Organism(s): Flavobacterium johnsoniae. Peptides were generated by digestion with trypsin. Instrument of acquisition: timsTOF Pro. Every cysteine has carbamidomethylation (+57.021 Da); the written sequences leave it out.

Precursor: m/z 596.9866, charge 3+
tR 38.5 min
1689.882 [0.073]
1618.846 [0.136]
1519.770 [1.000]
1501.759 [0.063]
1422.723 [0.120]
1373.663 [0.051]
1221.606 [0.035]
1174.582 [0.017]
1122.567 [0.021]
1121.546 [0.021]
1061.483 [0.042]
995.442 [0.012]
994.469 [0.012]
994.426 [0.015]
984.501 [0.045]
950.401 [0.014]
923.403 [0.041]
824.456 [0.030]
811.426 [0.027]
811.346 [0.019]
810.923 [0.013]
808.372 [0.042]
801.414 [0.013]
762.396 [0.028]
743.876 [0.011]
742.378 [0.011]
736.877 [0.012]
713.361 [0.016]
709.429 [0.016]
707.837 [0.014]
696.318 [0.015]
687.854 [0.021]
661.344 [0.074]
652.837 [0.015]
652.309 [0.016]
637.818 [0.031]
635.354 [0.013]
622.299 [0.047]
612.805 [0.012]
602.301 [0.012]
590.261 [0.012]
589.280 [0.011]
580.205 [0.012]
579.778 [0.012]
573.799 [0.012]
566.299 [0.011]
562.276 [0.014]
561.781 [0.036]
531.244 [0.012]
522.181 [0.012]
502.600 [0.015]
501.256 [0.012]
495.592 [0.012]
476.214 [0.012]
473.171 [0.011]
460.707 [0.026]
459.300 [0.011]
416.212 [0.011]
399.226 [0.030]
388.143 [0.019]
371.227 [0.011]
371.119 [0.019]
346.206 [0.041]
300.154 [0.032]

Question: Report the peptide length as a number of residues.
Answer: Length: 16 residues.

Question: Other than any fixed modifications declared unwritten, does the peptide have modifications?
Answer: The answer is no.

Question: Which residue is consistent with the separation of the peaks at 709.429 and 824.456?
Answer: The gap is 115.027, which matches aspartate (D), residue mass 115.027.

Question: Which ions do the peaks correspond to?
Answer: 346.206 -> y3 +QAK, 459.300 -> y4 +I, 709.429 -> y6 +HL, 824.456 -> y7 +D, 984.501 -> y8 +C, 1121.546 -> y9 +H, 661.344 -> y11^2 +TV, 1422.723 -> y12 +T, 1519.770 -> y13 +P, 1618.846 -> y14 +V, 1689.882 -> y15 +A, 602.301 -> y10-17^2, 652.837 -> y11-17^2, 1501.759 -> y13-18, 801.414 -> y14-17^2, 713.361 -> b13-18^2, 399.226 -> VPTT internal, 696.318 -> PTTVHC internal

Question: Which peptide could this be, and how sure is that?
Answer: VAVPTTVHCDHLIQAK (prob. 0.99)

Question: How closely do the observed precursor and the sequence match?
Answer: The m/z calculates to 596.9857, so the error is +1.5 ppm.

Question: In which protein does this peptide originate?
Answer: Aconitate hydratase A (SAMN05444388_11334, A0A1M5U8C6), residues 86 to 101 (shared; other genes: 1).

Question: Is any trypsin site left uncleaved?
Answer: Missed sites: 0.

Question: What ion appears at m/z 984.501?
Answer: That peak, m/z 984.501, is y8: the last 8 residues (CDHLIQAK), charge 1+.